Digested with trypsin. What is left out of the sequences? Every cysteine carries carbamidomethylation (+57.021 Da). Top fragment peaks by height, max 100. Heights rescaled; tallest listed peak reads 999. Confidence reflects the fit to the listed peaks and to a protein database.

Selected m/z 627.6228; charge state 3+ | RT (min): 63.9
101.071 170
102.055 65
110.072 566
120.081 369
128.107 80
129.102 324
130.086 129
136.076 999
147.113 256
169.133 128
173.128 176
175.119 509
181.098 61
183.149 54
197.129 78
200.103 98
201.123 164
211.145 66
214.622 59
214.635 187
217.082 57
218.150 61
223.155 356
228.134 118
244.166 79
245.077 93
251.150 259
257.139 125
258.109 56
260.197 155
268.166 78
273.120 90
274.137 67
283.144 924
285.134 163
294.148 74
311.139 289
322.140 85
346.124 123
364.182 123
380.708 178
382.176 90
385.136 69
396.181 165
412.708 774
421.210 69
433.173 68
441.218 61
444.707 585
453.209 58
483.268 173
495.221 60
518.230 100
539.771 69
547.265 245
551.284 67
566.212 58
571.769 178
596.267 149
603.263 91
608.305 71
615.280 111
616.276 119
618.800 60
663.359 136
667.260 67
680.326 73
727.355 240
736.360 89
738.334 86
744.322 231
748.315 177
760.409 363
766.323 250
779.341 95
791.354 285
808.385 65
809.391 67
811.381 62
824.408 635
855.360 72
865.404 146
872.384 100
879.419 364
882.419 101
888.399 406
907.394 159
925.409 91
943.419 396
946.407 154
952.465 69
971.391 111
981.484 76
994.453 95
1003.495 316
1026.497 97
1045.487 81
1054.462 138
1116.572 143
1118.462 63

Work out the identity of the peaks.
immonium Q (101.071), immonium E (102.055), immonium Y (136.076), a2 (173.128), y1 (175.119), b2 (201.123), y4(2+) (274.137), int TGY (322.140), int TDE (346.124), y6-64(2+) (364.182), y6(2+) (396.181), y7-64(2+) (412.708), int TGYV (421.210), y7(2+) (444.707), y4-64 (483.268), y4 (547.265), b6 (603.263), y6-64 (727.355), a7 (738.334), b7-18 (748.315), b7 (766.323), y6 (791.354), y7-64 (824.408), y7 (888.399), y8-64 (952.465)

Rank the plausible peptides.
VTDETGYVQPPM(ox)PQM(ox)R - secure

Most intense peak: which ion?
At m/z 136.076 the ion is immonium Y, which denotes the immonium ion of tyrosine.